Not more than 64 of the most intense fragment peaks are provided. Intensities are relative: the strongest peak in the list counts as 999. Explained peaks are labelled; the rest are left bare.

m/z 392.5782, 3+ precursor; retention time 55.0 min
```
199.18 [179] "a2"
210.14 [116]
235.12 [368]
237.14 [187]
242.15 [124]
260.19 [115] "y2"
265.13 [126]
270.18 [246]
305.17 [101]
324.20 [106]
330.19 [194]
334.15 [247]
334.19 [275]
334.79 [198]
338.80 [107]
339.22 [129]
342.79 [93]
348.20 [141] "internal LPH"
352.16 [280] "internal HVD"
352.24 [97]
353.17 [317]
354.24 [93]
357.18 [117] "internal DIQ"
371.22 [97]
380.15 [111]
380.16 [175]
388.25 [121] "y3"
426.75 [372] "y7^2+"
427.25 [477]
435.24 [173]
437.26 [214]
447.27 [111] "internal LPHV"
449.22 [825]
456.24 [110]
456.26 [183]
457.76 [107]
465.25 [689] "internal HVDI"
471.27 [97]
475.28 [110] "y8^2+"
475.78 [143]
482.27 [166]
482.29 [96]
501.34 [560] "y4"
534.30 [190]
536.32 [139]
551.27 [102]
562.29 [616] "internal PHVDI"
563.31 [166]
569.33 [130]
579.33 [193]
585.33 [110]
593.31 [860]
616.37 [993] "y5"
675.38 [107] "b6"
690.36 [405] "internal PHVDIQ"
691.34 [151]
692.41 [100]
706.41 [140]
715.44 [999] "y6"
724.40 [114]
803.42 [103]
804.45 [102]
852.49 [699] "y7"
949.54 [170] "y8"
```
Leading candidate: ILPHVDIQLK [near certain, 99%]
Chemical formula: C55H94N14O14
Precursor mass error: +4.6 ppm
Matched intensity: 44%
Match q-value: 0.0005
Protein: Isocitrate dehydrogenase [NADP], mitochondrial (IDH2, P48735)
Protein positions: 71-80
Protein's organism: Homo sapiens
Observed mass: 1174.713 Da
Order not fixed by the main ion series: L9-K10

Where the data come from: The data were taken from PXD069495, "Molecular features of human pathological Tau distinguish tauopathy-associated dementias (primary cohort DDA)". The biological material was derived from Homo sapiens. Experimental condition: material: cerebral cortex; clinical group: chronic traumatic encephalopathy; extract: sarkosyl-insoluble fraction. Enzyme used for proteolysis: trypsin. Measured on timsTOF Pro.